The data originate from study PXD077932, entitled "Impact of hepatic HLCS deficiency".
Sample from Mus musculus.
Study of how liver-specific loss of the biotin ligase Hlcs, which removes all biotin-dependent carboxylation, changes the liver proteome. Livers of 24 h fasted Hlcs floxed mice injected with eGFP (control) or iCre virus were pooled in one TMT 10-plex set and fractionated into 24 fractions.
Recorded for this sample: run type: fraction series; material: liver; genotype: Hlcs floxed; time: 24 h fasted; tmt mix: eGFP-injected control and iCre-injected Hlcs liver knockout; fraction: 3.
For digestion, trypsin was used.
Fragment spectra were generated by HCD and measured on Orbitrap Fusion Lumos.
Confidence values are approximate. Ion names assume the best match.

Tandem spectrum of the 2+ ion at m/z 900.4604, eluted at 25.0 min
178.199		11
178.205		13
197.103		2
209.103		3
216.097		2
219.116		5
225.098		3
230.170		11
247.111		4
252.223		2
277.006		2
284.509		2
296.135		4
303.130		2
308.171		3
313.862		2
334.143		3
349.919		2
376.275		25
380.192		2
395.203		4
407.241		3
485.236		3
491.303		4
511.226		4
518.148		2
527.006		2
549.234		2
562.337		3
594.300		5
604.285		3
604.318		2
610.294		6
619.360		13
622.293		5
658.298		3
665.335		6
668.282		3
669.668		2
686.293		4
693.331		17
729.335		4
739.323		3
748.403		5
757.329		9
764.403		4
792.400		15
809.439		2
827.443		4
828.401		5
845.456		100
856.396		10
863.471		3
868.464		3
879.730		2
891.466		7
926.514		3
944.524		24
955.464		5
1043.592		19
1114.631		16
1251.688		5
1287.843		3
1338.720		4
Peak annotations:
ion	m/z
y1	376.275
y2	491.303
y3	562.337
y4	619.360
y5	748.403
y6	845.456
y7	944.524
y8	1043.592
y9	1114.631
y10	1251.688
y11	1338.720
b2	247.111
b3	334.143
b5	549.234
b6	686.293
b7	757.329
b8	856.396
b9	955.464
y6-H2O	827.443
y7-H2O	926.514
b5-CH4SO	485.236
b6-CH4SO	622.293
b6-H2O	668.282
b7-CH4SO	693.331
b7-H2O	739.323
b8-CH4SO	792.400
b9-CH4SO	891.466
a2	219.116
a6	658.298
a7	729.335
a8	828.401
parent-CH4SO++	868.464
int(SH-CO)	197.103
int(HA)	209.103
int(SQ)	216.097
int(SH)	225.098
int(SHA)	296.135
int(SQS)	303.130
int(HAV)	308.171
int(SHAV)	395.203
int(HAVV)	407.241
whole tag	230.170
Top candidate: M(+15.99)VSQSHAVVPEGADK(+229.16), firm, 99%
Theoretical neutral mass: 1798.9086 Da | Matched intensity: 82% | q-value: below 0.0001 | Protein's organism: Mus musculus | Residues whose order the peaks leave open: M1-V2